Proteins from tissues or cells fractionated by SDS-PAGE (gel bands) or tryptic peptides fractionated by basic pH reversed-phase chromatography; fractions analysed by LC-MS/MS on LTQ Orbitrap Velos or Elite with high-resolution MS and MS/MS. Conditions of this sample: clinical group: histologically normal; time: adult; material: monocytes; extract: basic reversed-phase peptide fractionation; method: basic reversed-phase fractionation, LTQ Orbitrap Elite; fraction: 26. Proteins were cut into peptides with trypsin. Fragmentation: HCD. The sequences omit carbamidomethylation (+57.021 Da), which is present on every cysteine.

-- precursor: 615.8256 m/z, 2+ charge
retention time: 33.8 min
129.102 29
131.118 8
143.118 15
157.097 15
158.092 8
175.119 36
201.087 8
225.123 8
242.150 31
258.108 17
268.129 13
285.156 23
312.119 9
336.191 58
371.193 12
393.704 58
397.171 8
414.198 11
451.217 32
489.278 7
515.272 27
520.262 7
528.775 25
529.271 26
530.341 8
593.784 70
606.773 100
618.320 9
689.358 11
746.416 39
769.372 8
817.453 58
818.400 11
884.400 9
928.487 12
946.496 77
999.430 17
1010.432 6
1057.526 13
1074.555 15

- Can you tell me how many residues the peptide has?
  It has 10 residues.

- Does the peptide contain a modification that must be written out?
  Yes. To report: carbamylation on the N-terminus.

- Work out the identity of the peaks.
  a1 129.10, b1 157.10, b2-NH3 268.13, b2 285.16, b3-NH3 397.17, b3 414.20, y9-H2O++ 528.78, y9-NH3++ 529.27, y4 530.34, y6 746.42, y7 817.45, y8-H2O 928.49, y8 946.50, y9-NH3 1057.53, y9 1074.56

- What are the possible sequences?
  [Carbamyl]-LQEAESNLRK
Confidence in the match: high

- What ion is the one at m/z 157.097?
  The identity of the m/z 157.097 peak is b1: the first residue (L), charge 1+.

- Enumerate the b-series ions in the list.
  b1, b2 and b3.

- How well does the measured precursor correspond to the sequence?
  Compared with the calculated m/z (615.8255), the error amounts to +0.2 ppm.